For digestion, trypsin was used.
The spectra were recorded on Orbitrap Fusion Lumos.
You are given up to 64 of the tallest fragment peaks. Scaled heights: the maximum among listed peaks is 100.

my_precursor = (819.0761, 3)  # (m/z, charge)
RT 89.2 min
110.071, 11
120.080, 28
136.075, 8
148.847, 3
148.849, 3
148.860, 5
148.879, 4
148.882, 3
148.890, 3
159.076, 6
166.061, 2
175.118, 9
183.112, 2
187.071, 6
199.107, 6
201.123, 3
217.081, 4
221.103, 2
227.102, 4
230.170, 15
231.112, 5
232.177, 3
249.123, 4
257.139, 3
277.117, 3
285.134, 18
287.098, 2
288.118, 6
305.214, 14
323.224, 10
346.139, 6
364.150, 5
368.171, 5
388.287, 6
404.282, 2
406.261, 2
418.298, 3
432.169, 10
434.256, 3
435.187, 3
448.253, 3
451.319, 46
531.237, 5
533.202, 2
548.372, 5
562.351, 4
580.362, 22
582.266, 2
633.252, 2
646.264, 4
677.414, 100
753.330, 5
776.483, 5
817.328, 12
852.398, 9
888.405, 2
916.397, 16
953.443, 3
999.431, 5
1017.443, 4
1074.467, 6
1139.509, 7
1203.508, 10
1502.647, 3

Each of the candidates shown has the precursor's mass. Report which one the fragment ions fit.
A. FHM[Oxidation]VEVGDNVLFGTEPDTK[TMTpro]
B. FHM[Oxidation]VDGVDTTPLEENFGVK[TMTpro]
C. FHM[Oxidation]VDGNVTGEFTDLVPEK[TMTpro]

Best fit: C

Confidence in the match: very strong, 98%
Labelled peaks: 451.32 -> y1 +K[TMTpro] | 580.36 -> y2 +E | 677.41 -> y3 +P | 776.48 -> y4 +V | 285.13 -> b2 +FH | 432.17 -> b3 +M[Oxidation] | 531.24 -> b4 +V | 646.26 -> b5 +D | 817.33 -> b7 +GN | 916.40 -> b8 +V | 1017.44 -> b9 +T | 1074.47 -> b10 +G | 1203.51 -> b11 +E | 562.35 -> y2-H2O | 368.17 -> b3-CH4SO | 582.27 -> b5-CH4SO | 753.33 -> b7-CH4SO | 852.40 -> b8-CH4SO | 953.44 -> b9-CH4SO | 999.43 -> b9-H2O | 1139.51 -> b11-CH4SO | 1502.65 -> b14-CH4SO | 257.14 -> a2 | 888.41 -> a8 | 159.08 -> internal TG | 183.11 -> internal VT-H2O | 187.07 -> internal GE | 199.11 -> internal PE-CO | 201.12 -> internal VT | 217.08 -> internal TD | 227.10 -> internal PE | 231.11 -> internal FT-H2O | 249.12 -> internal FT | 277.12 -> internal EF | 287.10 -> internal DGN | 288.12 -> internal TGE | 346.14 -> internal FTD-H2O | 364.15 -> internal FTD | 435.19 -> internal TGEF | 110.07 -> immonium H | 120.08 -> immonium F | 305.21 -> cleaved tag